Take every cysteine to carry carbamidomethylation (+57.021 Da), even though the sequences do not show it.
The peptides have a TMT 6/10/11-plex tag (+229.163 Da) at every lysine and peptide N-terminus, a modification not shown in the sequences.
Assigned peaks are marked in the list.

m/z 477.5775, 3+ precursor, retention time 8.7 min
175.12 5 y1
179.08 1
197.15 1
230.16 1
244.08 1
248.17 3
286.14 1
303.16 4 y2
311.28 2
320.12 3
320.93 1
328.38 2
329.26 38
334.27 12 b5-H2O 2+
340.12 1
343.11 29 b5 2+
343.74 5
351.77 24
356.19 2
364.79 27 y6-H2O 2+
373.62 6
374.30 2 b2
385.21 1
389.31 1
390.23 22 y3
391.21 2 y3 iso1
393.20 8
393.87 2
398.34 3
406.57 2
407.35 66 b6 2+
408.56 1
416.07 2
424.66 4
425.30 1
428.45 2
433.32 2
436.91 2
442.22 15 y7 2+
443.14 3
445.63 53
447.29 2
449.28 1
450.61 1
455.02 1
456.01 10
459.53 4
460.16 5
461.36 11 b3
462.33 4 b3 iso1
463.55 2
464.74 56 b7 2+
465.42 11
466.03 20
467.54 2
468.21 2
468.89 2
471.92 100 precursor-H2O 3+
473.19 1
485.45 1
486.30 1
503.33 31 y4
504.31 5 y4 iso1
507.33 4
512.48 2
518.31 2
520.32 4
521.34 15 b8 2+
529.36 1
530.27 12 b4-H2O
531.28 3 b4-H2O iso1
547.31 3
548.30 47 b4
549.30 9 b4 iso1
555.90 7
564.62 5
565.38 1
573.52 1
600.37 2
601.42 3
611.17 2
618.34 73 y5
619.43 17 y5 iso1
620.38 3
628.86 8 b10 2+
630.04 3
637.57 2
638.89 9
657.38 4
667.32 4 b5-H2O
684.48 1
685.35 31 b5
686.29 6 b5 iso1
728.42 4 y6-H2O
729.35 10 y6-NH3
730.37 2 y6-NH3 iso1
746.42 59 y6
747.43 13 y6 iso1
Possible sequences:
1) SGSSHQDLSQR | 99%
Modifications: only the fixed ones
Formula: C54[13C]4H96N19[15N]O22
Mass error: -0.4 ppm
Backbone bonds with an ion: 9 of 10
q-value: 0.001
From protein: Ribose-phosphate pyrophosphokinase 2 (PRPS2, P11908)
Species: Homo sapiens

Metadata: Species sampled: Homo sapiens. Experimental condition: fraction: 5. The peptides result from digestion with trypsin. Peptides were fragmented with CID and the spectra were recorded on Orbitrap Fusion Lumos. The fragment scans are low resolution (about ±0.5 m/z).